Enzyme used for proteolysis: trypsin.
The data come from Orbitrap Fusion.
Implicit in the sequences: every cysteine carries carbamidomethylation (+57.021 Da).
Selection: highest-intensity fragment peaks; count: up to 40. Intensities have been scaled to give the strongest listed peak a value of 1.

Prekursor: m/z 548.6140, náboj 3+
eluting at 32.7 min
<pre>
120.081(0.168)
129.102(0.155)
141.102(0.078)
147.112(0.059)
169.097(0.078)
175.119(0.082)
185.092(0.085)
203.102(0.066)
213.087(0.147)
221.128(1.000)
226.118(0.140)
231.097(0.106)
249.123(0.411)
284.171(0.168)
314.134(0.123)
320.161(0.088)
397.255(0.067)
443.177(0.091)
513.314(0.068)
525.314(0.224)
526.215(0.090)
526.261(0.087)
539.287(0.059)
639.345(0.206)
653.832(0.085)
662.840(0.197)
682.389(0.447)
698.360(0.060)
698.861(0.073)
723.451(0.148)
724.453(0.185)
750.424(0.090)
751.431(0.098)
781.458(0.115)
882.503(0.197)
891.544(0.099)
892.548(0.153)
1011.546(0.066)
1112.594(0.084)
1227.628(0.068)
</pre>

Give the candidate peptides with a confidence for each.
TFAPDTETVGVELHK 99%

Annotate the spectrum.
221.128 [a2], 682.389 [y6], 249.123 [b2], 882.503 [y8], 662.840 [y12++], 120.081 [immonium F], 284.171 [y2], 129.102 [y1-H2O], 213.087 [internal PD], 314.134 [internal PDT], 781.458 [y7], 231.097 [internal TE], 443.177 [internal PDTE], 320.161 [b3], 653.832 [y12-H2O++], 185.092 [internal PD-CO], 1112.594 [y10], 169.097 [internal AP], 141.102 [internal AP-CO], 698.861 [y13++ 13C], 1227.628 [y11], 397.255 [y3], 1011.546 [y9], 203.102 [internal TE-CO], 698.360 [y13++], 147.112 [y1]

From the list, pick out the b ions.
b2 and b3.

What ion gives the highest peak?
The signal at m/z 221.128 corresponds to a2, namely the first 2 residues (TF), charge 1+, minus CO.

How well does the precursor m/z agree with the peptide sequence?
Error 0.0 ppm vs. calculated m/z 548.6140.

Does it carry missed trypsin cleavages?
Missed sites: 0.